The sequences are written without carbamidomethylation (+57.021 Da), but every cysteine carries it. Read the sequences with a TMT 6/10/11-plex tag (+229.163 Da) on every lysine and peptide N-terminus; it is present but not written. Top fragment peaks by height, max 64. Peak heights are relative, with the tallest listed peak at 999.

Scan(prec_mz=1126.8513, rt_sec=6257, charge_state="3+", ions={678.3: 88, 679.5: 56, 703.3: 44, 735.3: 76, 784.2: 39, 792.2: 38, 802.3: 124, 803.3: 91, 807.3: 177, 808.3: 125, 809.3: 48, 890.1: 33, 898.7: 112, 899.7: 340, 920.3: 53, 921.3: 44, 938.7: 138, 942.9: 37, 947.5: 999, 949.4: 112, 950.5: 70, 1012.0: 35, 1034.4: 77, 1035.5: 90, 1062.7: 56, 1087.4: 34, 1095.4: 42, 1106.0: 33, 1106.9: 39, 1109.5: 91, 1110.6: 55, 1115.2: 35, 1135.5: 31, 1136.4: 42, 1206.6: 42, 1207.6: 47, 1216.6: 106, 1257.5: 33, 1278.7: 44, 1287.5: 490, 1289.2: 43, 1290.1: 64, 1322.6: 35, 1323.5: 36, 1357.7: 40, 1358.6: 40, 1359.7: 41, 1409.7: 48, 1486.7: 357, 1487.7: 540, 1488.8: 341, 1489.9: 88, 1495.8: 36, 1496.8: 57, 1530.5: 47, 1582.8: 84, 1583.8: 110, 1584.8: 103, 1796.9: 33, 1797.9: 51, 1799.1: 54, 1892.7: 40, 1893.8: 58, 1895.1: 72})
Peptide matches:
1. GDITSVFCM(ox)TEPNVSSSDATNIECTIQ(deam)R: high
Formula: C135[13C]4H225N36[15N]O54S3
Monoisotopic mass: 3377.5264 Da
Precursor mass error: +1.7 ppm
Bond coverage: 13 of 27
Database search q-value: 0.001
Protein's organism: Mus musculus
Residues the ladder does not order: G1-S5, M9-T10, N13-V14, S16-T20, C24-R28
Interpreted peaks: {"y5": 678.3, "y6": 807.3, "y7": 920.3, "y8": 1034.4, "y13": 1495.8, "y14": 1582.8, "y17": 1892.7, "y22(2+)": 1289.2, "b5": 703.3, "b6": 802.3, "b7": 949.4, "b8": 1109.5, "b10": 1357.7, "b11": 1486.7, "b12": 1583.8, "b14": 1796.9, "y16(2+) or b14(2+)": 898.7, "b7 M+1": 950.5, "b8 M+1": 1110.6, "b10 M+1": 1358.6, "b12 M+1": 1584.8}

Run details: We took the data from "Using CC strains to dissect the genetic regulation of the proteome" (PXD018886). The biological material was derived from Mus musculus. Sample details: material: liver; strain: Collaborative Cross inbred strains (mixed); mixed: 10 Collaborative Cross mice of both sexes plus pooled reference channel. The protease used was trypsin. The spectra come from Orbitrap Fusion Lumos, and fragmentation was by CID. Low-resolution MS/MS; allow 0.5 m/z on fragment masses.